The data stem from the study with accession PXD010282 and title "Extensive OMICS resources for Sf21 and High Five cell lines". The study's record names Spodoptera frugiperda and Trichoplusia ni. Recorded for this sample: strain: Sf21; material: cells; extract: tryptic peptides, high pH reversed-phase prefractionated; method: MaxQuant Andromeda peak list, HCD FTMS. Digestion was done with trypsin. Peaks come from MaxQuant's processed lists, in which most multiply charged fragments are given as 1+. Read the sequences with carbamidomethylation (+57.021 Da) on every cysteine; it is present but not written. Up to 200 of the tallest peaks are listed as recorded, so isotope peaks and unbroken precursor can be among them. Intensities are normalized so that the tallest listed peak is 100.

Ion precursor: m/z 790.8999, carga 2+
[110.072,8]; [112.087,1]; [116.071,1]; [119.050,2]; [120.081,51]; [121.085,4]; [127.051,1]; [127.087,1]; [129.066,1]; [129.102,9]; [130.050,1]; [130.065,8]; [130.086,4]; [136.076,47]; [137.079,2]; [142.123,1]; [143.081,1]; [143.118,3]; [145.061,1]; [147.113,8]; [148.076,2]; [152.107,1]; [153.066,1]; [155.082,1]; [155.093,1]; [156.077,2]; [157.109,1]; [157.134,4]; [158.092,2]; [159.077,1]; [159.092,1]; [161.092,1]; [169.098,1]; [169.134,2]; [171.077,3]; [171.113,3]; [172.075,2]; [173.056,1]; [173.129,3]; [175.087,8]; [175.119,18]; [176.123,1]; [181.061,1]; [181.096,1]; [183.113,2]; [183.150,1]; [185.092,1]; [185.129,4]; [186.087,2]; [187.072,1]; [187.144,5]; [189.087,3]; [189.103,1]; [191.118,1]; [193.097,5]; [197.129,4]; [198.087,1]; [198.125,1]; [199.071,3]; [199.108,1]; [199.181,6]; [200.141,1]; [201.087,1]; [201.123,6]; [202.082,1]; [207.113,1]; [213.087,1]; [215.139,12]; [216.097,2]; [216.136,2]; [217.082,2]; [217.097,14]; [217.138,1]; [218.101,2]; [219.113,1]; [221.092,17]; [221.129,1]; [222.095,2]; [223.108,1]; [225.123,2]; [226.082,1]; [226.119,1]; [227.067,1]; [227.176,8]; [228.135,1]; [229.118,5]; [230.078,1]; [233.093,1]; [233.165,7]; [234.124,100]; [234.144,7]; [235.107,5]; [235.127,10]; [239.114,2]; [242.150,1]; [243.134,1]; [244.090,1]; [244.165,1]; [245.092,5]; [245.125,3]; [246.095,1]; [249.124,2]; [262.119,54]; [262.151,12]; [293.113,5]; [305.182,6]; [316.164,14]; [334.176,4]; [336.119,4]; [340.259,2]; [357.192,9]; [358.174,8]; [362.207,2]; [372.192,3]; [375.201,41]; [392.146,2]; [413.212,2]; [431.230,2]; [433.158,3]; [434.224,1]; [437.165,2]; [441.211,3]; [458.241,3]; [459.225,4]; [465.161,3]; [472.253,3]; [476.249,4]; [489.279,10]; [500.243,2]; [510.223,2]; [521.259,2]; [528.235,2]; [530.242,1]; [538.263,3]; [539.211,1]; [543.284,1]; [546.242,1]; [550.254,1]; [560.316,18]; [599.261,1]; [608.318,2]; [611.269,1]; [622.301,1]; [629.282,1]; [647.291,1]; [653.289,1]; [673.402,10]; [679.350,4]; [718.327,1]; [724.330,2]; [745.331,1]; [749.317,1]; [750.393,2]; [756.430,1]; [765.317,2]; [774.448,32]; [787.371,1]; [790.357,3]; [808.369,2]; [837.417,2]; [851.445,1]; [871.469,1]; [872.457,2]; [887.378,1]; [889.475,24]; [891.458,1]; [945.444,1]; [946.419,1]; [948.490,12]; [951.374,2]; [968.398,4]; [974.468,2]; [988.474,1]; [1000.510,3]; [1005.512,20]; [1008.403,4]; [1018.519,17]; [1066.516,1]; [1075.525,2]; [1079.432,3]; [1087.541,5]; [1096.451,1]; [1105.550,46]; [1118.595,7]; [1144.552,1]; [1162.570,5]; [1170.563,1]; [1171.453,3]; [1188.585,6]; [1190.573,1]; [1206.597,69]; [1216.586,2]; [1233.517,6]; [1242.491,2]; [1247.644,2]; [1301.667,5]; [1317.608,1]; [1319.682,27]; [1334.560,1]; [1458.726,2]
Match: NFLTSEDTLANISR (99%)
Elemental formula: C67H109N19O25; Calculated mass: 1579.7842 Da; Mass error: +0.7 ppm; Matched intensity: 61%; Neutral mass: 1579.785 Da; Order not fixed by the main ion series: N1-F2, N11-I12
Assignments: 234.124 a2, 1206.597 y11, 262.119 b2, 120.081 imm. F, 1105.550 y10, 375.201 b3, 774.448 y7, 1319.682 y12, 889.475 y8, 560.316 y5, 175.119 y1, 1018.519 y9, 262.151 y2, 215.139 internal-LT, 489.279 y4, 673.402 y6, 235.127 a2 M+1, 357.192 b3-H2O, 358.174 b3-NH3, 201.123 internal-IS, 1188.585 y11-H2O, 245.092 b2-NH3, 1301.667 y12-H2O, 187.144 internal-LT-CO, 1087.541 y10-H2O, 197.129 internal-LT-H2O, 476.249 b4, 185.129 internal-LA, 121.085 imm. F M+1, 157.134 internal-LA-CO, 459.225 b4-NH3, 171.077 internal-TS-H2O, 1000.510 y9-H2O, 173.129 internal-IS-CO, 245.125 y2-NH3, 189.087 internal-TS, 458.241 b4-H2O, 472.253 y4-NH3, 199.071 internal-SE-H2O, 433.158 internal-TSED, 217.082 internal-SE, 158.092 y1-NH3, 362.207 internal-FLT, 183.113 internal-IS-H2O, 186.087 internal-AN, 872.457 y8-NH3, 228.135 internal-NI, 871.469 y8-H2O, 161.092 internal-TS-CO, 200.141 internal-NI-CO, 112.087 imm. R-NH3, 756.430 y7-H2O, 543.284 y5-NH3, 246.095 b2-NH3 M+1, 157.109 y1-H2O, 176.123 y1 M+1